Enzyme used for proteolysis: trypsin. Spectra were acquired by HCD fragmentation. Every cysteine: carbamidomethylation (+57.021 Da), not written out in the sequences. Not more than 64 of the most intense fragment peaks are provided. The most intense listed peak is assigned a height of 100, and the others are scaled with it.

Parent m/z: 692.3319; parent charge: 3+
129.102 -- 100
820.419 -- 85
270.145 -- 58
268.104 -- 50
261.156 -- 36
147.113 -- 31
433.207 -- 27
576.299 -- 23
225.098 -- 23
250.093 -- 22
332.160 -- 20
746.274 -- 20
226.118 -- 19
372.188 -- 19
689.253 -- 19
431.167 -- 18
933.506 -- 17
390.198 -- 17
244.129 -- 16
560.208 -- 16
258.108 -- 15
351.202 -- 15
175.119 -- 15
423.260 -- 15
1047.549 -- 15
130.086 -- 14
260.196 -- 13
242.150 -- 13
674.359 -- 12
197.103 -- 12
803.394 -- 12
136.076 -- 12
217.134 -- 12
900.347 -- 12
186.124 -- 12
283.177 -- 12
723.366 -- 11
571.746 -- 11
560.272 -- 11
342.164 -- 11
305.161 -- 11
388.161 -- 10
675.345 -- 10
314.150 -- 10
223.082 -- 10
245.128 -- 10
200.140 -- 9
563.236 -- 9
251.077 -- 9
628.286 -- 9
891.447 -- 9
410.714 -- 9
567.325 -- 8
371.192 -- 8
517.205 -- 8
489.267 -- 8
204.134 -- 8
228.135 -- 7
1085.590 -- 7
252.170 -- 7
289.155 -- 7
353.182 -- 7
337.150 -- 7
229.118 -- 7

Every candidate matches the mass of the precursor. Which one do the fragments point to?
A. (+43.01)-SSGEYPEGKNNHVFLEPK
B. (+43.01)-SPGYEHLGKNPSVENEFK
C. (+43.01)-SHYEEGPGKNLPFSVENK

C, i.e. (+43.01)-SHYEEGPGKNLPFSVENK.

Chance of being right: 99%
Ion assignments: 147.113 (y(1)); 261.156 (y(2)); 390.198 (y(3)); 489.267 (y(4)); 576.299 (y(5)); 723.366 (y(6)); 820.419 (y(7)); 410.714 (y(7) 2+); 933.506 (y(8)); 1047.549 (y(9)); 268.104 (b(2)); 431.167 (b(3)); 560.208 (b(4)); 689.253 (b(5)); 746.274 (b(6)); 900.347 (b(8)); 571.746 (b(10) 2+); 628.286 (b(11) 2+); 129.102 (y(1)-H2O); 130.086 (y(1)-NH3); 244.129 (y(2)-NH3); 372.188 (y(3)-H2O); 353.182 (y(6)-H2O 2+); 803.394 (y(7)-NH3); 250.093 (b(2)-H2O); 563.236 (b(10)-NH3 2+); 186.124 (internal-GK); 200.140 (internal-NL-CO); 217.134 (internal-PF-CO); 228.135 (internal-NL); 229.118 (internal-VE); 245.128 (internal-PF); 283.177 (internal-PGK); 314.150 (internal-PFS-H2O); 332.160 (internal-PFS); 560.272 (internal-PFSVE); 136.076 (imm. Y)